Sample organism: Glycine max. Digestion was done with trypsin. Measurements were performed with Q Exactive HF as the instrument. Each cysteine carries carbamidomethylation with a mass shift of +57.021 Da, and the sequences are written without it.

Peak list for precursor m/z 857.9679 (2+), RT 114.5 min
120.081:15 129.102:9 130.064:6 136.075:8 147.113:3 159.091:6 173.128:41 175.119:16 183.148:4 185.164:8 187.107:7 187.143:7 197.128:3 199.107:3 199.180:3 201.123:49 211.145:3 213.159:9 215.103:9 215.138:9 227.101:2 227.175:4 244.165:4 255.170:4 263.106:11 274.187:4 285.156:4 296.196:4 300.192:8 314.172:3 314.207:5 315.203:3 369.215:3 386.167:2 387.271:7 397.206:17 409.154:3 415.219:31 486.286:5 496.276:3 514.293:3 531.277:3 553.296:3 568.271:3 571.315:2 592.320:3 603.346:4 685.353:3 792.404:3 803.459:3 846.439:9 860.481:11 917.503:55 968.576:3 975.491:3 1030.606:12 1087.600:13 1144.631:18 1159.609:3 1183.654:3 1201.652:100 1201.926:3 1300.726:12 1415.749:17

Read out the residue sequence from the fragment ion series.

For the precursor at m/z 857.9679 in charge state 2+, the neutral mass is 1713.921 Da.

y ladder, starting at 19.018 for water plus a proton, read from the C-terminus:
y1 175.119: +156.101 = R
y2 274.187: +99.068 = V
y3 387.271: +113.084 = L/I
y5 603.346: +216.075 = a gap that could be D + T, or E + S
y7 803.459: +200.113 = a gap that could be L/I + S, or T + V
y8 860.481: +57.022 = G
y9 917.503: +57.022 = G
y? 1144.631: +227.128 = a gap that could be A + R, or L/I + N, or Q + V
y? 1201.652: +57.021 = G
y? 1300.726: +99.074 = V
y? 1415.749: +115.023 = D
Spacing between the final y ion and MH+: 299.18 = a gap that could be L/I + W

b series, N-terminal residue first, counted from a proton (1.007):
b2 201.123: +200.116 = a gap that could be L/I + S, or T + V
b3 300.192: +99.069 = V
b4 415.219: +115.027 = D
b? 685.353: +270.134 = a gap that could be N + R

Given the precursor mass, the b ion at 685.353 and the y ion at 1144.631 break bonds that are 114.05 apart: possibly N, or G + G
Given the precursor mass, the b ion at 685.353 and the y ion at 917.503 break bonds that are 113.08 apart: L/I

What the steps support is <gap 200.116>VDVG<gap 114.05>LGG<gap 200.113><gap 216.075>LVR; they leave the rest open. Any L could be I.

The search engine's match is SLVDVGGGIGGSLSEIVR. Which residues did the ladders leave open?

200.116 Da is SL, whose residues add up to 200.116.
114.05 Da is GG, whose residues add up to 114.043.
200.113 Da is SL, whose residues add up to 200.116.
216.075 Da is SE, whose residues add up to 216.075.
The peptide's calculated mass is 1713.926 Da.

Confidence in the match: 0.99
Fragment matches:
a2	173.128
y1	175.119
LV-CO internal	185.164
VD-CO internal	187.107
b2	201.123
LV internal	213.159
VD internal	215.103
y2	274.187
GGGI internal	285.156
b3	300.192
VDV internal	314.172
y3	387.271
b4-H2O	397.206
b4	415.219
b5-H2O	496.276
b6-H2O	553.296
y13-H2O++	592.320
y5	603.346
b8	685.353
y7	803.459
y8	860.481
y9	917.503
y12	1144.631
y13	1201.652
y14	1300.726
y15	1415.749